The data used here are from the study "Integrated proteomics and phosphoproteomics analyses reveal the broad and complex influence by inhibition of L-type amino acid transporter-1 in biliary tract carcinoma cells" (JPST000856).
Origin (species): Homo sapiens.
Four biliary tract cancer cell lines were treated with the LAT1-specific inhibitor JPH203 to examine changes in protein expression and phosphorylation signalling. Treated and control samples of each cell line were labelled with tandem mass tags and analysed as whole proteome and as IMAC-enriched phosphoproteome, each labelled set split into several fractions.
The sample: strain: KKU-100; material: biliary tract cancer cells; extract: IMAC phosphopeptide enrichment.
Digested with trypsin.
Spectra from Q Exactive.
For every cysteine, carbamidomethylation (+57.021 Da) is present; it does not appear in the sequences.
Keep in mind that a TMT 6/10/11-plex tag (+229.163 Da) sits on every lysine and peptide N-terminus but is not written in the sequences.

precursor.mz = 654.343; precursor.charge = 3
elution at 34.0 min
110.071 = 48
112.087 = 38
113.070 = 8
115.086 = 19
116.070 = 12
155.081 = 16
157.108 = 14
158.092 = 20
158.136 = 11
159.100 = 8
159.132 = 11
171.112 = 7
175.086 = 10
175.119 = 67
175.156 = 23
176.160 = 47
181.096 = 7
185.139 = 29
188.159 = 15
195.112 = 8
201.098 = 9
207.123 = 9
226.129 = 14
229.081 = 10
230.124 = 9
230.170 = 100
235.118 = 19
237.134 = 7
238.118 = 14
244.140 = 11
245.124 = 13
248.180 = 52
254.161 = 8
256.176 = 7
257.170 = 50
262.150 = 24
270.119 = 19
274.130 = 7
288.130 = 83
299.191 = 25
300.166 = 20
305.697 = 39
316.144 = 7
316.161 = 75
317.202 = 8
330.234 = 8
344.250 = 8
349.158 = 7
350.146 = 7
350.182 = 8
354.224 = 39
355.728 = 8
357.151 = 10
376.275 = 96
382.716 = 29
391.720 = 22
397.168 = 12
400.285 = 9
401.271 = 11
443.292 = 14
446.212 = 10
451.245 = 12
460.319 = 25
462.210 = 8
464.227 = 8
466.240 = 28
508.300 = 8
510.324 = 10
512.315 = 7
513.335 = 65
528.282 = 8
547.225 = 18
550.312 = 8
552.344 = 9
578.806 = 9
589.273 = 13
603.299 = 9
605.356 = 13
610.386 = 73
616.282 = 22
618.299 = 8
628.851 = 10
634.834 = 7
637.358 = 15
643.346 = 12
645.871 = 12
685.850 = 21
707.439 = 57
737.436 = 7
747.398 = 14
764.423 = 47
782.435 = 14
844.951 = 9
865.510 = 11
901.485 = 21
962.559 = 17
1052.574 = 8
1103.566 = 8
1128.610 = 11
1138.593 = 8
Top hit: S(ph)PRPDHPGTPPHK
ID confidence: 0.99
Chemical formula: C78[13C]8H136N23[15N]2O25P; Intensity explained: 41%; Backbone bonds with an ion: 8 of 12; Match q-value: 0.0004; Protein: Wee1-like protein kinase (WEE1, P30291); Position in protein: 165-177; Precursor neutral mass: 1960.007 Da; Order taken from the database: P2-D5, G8-T9
Fragment ions:
110.071,imm. H
112.087,imm. R-NH3
230.170,intact tag
257.170,y2++
305.697,y3++
350.146,int. PDH
354.224,y4++
376.275,y1
382.716,b5-H3PO4++
397.168,b1
451.245,b6-H3PO4++
466.240,int. PRPD
513.335,y2
528.282,b8-H3PO4++
550.312,y8++
552.344,b3-H3PO4
578.806,b9-H3PO4++
603.299,int. PRPDH
610.386,y3
707.439,y4
764.423,b5-H3PO4
865.510,y6
901.485,b6-H3PO4
962.559,y7